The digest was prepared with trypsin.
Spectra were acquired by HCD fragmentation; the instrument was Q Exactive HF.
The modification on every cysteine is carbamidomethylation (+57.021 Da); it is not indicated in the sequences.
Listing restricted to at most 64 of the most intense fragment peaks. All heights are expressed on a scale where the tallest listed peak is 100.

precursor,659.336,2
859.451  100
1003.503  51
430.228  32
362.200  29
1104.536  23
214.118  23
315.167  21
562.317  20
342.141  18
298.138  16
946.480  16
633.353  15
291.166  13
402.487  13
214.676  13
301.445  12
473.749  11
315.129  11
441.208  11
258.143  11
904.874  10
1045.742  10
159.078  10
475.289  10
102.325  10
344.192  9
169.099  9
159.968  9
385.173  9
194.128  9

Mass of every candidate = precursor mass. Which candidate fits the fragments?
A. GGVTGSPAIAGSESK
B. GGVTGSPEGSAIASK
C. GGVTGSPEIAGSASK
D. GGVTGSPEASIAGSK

Option D.

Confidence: confident
Marked peaks:
159.08,int TG
214.12,b3
258.14,int GVT
291.17,y3
298.14,int PEA
315.17,b4
344.19,y4-18
362.20,y4
385.17,int SPEA
430.23,y9^2
441.21,b6-18
473.75,y10^2
475.29,y5
562.32,y6
633.35,y7
859.45,y9
946.48,y10
1003.50,y11
1104.54,y12